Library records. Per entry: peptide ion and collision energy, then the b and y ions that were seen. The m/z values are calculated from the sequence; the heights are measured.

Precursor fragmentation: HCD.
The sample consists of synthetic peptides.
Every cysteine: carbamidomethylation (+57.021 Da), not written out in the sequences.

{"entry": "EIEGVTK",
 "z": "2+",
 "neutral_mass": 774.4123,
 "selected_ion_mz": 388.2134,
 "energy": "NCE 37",
 "mz": [533.293, 404.250, 347.229, 248.160, 243.134, 147.113],
 "intensity": [23, 35, 7, 100, 3, 72],
 "label": ["y5", "y4", "y3", "y2", "b2", "y1"]}

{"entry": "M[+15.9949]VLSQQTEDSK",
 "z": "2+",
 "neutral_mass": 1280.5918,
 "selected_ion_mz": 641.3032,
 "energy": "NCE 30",
 "mz": [1134.564, 1035.495, 922.411, 835.379, 707.321, 703.344, 579.262, 575.286, 518.251, 478.214, 461.709, 447.227, 360.195, 349.172, 247.111, 234.145, 147.113],
 "intensity": [6, 96, 100, 15, 17, 2, 18, 2, 3, 9, 1, 5, 57, 10, 66, 21, 6],
 "label": ["y10", "y9", "y8", "y7", "y6", "b6", "y5", "b5", "y9^2", "y4", "y8^2", "b4", "b3", "y3", "b2", "y2", "y1"]}

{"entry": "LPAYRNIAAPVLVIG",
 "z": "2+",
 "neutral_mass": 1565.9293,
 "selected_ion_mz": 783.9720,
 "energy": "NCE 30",
 "mz": [1378.821, 1279.752, 1166.668, 970.547, 899.510, 828.473, 715.389, 689.914, 640.380, 597.397, 583.838, 534.303, 485.777, 450.259, 288.192, 282.181, 211.144, 189.123],
 "intensity": [12, 20, 26, 46, 11, 4, 2, 7, 36, 3, 100, 38, 18, 1, 2, 2, 3, 13],
 "label": ["b13", "b12", "b11", "b9", "b8", "b7", "b6", "b13^2", "b12^2", "y6", "b11^2", "b10^2", "b9^2", "b8^2", "y3", "b3", "b2", "y2"]}

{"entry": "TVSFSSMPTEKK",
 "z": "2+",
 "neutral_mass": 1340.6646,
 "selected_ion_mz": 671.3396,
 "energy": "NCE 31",
 "mz": [1141.556, 1054.524, 907.455, 820.423, 733.391, 620.816, 602.351, 571.282, 527.766, 505.298, 454.231, 404.250, 288.155, 275.208, 201.123, 147.113],
 "intensity": [100, 24, 56, 25, 12, 4, 60, 33, 6, 2, 6, 3, 18, 12, 54, 5],
 "label": ["y10", "y9", "y8", "y7", "y6", "y11^2", "y5", "y10^2", "y9^2", "y4", "y8^2", "y3", "b3", "y2", "b2", "y1"]}

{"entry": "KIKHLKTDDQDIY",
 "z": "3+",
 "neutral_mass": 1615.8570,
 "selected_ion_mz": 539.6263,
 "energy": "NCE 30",
 "mz": [748.519, 718.399, 661.857, 620.424, 604.343, 540.314, 482.801, 370.281, 295.165, 242.186, 182.081],
 "intensity": [1, 45, 100, 3, 6, 5, 1, 3, 3, 2, 45],
 "label": ["b6", "b12^2", "b11^2", "b5", "b10^2", "b9^2", "b8^2", "b3", "y2", "b2", "y1"]}

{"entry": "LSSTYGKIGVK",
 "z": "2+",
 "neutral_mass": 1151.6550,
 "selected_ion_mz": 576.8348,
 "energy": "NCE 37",
 "mz": [1039.578, 952.546, 907.488, 865.514, 850.467, 764.466, 737.383, 601.403, 544.382, 520.293, 476.777, 433.261, 416.287, 389.203, 382.737, 303.203, 246.181, 201.123, 147.113],
 "intensity": [33, 41, 3, 33, 1, 76, 14, 100, 16, 22, 20, 21, 52, 2, 23, 44, 8, 55, 45],
 "label": ["y10", "y9", "b9", "y8", "b8", "y7", "b7", "y6", "y5", "y10^2", "y9^2", "y8^2", "y4", "b4", "y7^2", "y3", "y2", "b2", "y1"]}

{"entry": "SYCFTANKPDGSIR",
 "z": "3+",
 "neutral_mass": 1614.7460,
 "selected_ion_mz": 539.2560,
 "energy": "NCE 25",
 "mz": [886.474, 772.431, 764.864, 683.333, 644.336, 603.317, 547.283, 529.783, 479.259, 443.741, 432.257, 411.133, 386.719, 322.672, 251.103],
 "intensity": [1, 1, 1, 100, 15, 55, 1, 35, 11, 4, 5, 10, 2, 4, 15],
 "label": ["y8", "y7", "y13^2", "y12^2", "y6", "y11^2", "y5", "y10^2", "y9^2", "y8^2", "y4", "b3", "y7^2", "y6^2", "b2"]}

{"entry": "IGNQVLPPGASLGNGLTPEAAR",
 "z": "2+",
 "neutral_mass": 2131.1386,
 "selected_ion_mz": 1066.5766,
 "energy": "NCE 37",
 "mz": [1719.939, 1620.870, 1507.786, 1410.734, 1313.681, 1256.659, 1185.622, 1098.590, 985.506, 928.485, 814.442, 757.420, 754.397, 705.870, 644.336, 625.367, 543.289, 512.283, 446.236, 413.214, 317.193, 285.156, 246.156, 175.119, 171.113],
 "intensity": [2, 13, 100, 17, 13, 3, 9, 6, 16, 5, 70, 4, 40, 10, 12, 6, 36, 26, 1, 34, 17, 23, 3, 16, 6],
 "label": ["y18", "y17", "y16", "y15", "y14", "y13", "y12", "y11", "y10", "y9", "y8", "y7", "y16^2", "y15^2", "y6", "b6", "y5", "b5", "y4", "b4", "y3", "b3", "y2", "y1", "b2"]}

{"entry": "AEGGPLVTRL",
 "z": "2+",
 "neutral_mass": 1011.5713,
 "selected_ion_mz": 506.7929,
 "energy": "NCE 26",
 "mz": [941.541, 812.499, 755.477, 698.456, 624.335, 601.403, 525.267, 488.319, 471.274, 441.246, 406.753, 389.251, 378.242, 349.732, 315.130, 288.203, 258.108, 201.087],
 "intensity": [2, 100, 13, 37, 4, 7, 3, 23, 3, 2, 4, 29, 4, 35, 10, 3, 6, 41],
 "label": ["y9", "y8", "y7", "y6", "b7", "y5", "b6", "y4", "y9^2", "b9^2", "y8^2", "y3", "y7^2", "y6^2", "b4", "y2", "b3", "b2"]}

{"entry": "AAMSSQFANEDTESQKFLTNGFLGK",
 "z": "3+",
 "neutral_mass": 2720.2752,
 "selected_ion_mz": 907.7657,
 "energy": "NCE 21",
 "mz": [1252.705, 1224.588, 1181.072, 1137.556, 1073.526, 999.992, 964.473, 907.452, 723.313, 576.245, 361.154, 274.122],
 "intensity": [4, 10, 8, 8, 16, 10, 6, 100, 2, 2, 4, 2],
 "label": ["y11", "y22^2", "y21^2", "y20^2", "y19^2", "y18^2", "y17^2", "y16^2", "b7", "b6", "b4", "b3"]}

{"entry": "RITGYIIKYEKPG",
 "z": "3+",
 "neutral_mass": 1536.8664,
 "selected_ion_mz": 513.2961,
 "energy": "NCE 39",
 "mz": [1237.694, 1108.651, 945.588, 817.493, 721.388, 704.409, 683.398, 619.351, 593.293, 591.325, 554.829, 430.230, 428.262, 417.740, 371.240, 361.198, 301.187, 270.192, 173.092],
 "intensity": [1, 1, 8, 17, 11, 51, 1, 4, 13, 94, 5, 5, 42, 1, 3, 7, 22, 2, 100],
 "label": ["b10", "b9", "b8", "b7", "y6", "b6", "b11^2", "b10^2", "y5", "b5", "b9^2", "y4", "b4", "y7^2", "b3", "y6^2", "y3", "b2", "y2"]}

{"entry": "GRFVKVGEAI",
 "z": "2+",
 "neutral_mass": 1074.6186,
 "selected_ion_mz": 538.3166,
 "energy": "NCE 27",
 "mz": [944.531, 873.494, 862.503, 744.452, 715.435, 687.430, 616.366, 588.362, 488.271, 472.769, 460.267, 437.251, 389.203, 372.729, 361.198, 344.219, 332.182, 214.130, 203.139, 132.102],
 "intensity": [6, 18, 8, 10, 3, 32, 10, 37, 8, 100, 50, 46, 7, 4, 3, 3, 2, 9, 32, 10],
 "label": ["b9", "b8", "y8", "b7", "y7", "b6", "y6", "b5", "y5", "b9^2", "b4", "b8^2", "y4", "b7^2", "b3", "b6^2", "y3", "b2", "y2", "y1"]}

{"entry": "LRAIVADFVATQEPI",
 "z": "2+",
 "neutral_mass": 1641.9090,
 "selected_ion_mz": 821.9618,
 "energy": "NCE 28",
 "mz": [1414.769, 1285.726, 1157.668, 1056.620, 985.583, 886.515, 739.446, 707.888, 658.341, 624.419, 587.304, 579.338, 553.382, 528.814, 493.295, 486.256, 454.314, 443.761, 358.197, 229.155, 132.102],
 "intensity": [54, 13, 9, 20, 20, 10, 10, 10, 2, 2, 1, 4, 4, 5, 8, 1, 2, 4, 5, 100, 6],
 "label": ["b13", "b12", "b11", "b10", "b9", "b8", "b7", "b13^2", "y6", "b6", "y5", "b11^2", "b5", "b10^2", "b9^2", "y4", "b4", "b8^2", "y3", "y2", "y1"]}